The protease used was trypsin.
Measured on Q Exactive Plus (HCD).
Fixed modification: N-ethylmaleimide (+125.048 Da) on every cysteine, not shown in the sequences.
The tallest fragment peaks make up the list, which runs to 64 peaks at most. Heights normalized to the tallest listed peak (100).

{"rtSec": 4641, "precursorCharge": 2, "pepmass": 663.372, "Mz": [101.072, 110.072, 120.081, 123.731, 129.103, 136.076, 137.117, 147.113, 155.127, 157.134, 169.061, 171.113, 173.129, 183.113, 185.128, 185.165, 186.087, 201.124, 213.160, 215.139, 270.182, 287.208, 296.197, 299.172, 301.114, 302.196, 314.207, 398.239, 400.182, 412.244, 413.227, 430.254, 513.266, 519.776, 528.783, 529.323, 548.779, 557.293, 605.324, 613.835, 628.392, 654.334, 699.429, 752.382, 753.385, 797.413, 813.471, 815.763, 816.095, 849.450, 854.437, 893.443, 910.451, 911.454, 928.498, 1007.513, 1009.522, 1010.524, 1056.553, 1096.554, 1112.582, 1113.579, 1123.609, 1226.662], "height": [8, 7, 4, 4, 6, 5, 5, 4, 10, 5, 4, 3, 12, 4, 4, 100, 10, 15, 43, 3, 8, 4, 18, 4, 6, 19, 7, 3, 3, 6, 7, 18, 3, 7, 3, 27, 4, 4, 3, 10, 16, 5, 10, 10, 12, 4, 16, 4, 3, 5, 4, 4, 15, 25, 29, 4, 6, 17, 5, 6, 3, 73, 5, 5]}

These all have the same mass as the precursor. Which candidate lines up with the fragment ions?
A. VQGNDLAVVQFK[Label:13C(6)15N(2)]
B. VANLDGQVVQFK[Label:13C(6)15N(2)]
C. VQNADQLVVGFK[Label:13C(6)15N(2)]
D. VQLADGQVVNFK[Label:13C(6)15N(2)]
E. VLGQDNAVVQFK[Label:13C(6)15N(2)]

E. b and y ions matched to peaks: 9 for A, 13 for B, 4 for C, 4 for D and 19 for E.

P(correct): 99%
Marked peaks:
ion	m/z
y1	155.127
y2	302.196
y3	430.254
y4	529.323
y5	628.392
y6	699.429
y7	813.471
y8	928.498
y9	1056.553
y9^2+	528.783
y10	1113.579
y10^2+	557.293
y11	1226.662
y11^2+	613.835
b2	213.160
b3	270.182
b4	398.239
b5	513.266
b8	797.413
y1-18	137.117
y3-18	412.244
y3-17	413.227
y9-18^2+	519.776
y10-17	1096.554
y10-17^2+	548.779
y11-17^2+	605.324
b10-17	1007.513
a2	185.165
internal LG	171.113
internal GQ	186.087
internal LGQ	299.172
internal GQD	301.114
internal DNAV	400.182
immonium Q	101.072
immonium F	120.081